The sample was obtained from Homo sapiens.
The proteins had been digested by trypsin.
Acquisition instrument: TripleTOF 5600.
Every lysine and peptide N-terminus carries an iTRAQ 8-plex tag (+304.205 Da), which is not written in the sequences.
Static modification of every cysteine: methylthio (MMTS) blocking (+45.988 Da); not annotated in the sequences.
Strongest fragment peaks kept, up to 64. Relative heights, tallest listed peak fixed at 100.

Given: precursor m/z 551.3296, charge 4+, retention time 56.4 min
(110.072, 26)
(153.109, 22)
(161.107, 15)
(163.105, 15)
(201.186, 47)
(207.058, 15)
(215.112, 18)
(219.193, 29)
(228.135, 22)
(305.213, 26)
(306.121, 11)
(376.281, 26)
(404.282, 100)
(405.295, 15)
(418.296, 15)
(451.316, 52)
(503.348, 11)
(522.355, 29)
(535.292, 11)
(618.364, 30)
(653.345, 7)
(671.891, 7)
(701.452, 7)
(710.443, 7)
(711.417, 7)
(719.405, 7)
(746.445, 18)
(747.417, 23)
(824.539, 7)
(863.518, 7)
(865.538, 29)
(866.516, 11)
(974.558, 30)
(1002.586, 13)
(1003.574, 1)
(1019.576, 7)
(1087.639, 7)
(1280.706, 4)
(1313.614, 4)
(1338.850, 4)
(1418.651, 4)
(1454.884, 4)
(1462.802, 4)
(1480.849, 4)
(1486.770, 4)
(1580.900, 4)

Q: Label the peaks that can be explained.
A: 451.316 = y1 +K | 522.355 = y2 +A | 865.538 = y5 +TEL | 1002.586 = y6 +H | 671.891 = y9(2+) +NLL | 404.282 = b1 +V | 503.348 = b2 +V | 747.417 = b4 +DE | 974.558 = b6 +LN | 1087.639 = b7 +L | 376.281 = a1 | 228.135 = internal-LN | 110.072 = imm(H) | 305.213 = intact tag

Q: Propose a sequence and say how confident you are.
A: VVDELNLLHTELAK - high, 99%